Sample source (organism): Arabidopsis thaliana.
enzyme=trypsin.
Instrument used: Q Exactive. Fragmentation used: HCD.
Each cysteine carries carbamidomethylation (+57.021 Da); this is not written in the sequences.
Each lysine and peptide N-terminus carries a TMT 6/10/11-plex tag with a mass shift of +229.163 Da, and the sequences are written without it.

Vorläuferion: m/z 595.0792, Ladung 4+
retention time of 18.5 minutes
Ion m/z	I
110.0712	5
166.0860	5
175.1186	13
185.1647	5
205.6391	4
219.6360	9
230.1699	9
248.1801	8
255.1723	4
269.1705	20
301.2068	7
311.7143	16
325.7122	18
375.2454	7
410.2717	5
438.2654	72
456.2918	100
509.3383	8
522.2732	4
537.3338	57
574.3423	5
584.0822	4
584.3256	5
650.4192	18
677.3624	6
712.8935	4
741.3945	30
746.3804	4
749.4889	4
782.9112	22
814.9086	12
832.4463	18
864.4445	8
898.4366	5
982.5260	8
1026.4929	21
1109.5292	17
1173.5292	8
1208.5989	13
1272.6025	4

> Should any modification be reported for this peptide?
Yes, record oxidation on M6.

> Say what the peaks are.
175.12 → y1 +R
456.29 → y4 +PAL
982.53 → y9
677.36 → y12²⁺ +TNR
741.39 → y14²⁺ +GA
814.91 → y15²⁺ +M(ox)
864.44 → y16²⁺ +V
301.21 → b1 +A
438.27 → b2 +H
219.64 → b2²⁺
537.33 → b3 +V
269.17 → b3²⁺
650.42 → b4 +I
325.71 → b4²⁺
749.49 → b5 +V
375.25 → b5²⁺
782.91 → y15-CH4SO²⁺
832.45 → y16-CH4SO²⁺
410.27 → a2
509.34 → a3
110.07 → H immonium
230.17 → intact tag

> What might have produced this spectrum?
  AHVIVM(ox)GATNRPNSIDPALR - almost certain, 99%

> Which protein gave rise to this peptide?
Cell division control protein 48 homolog A (CDC48A, P54609), residues 342 to 361; number of other genes with the same peptide: 7.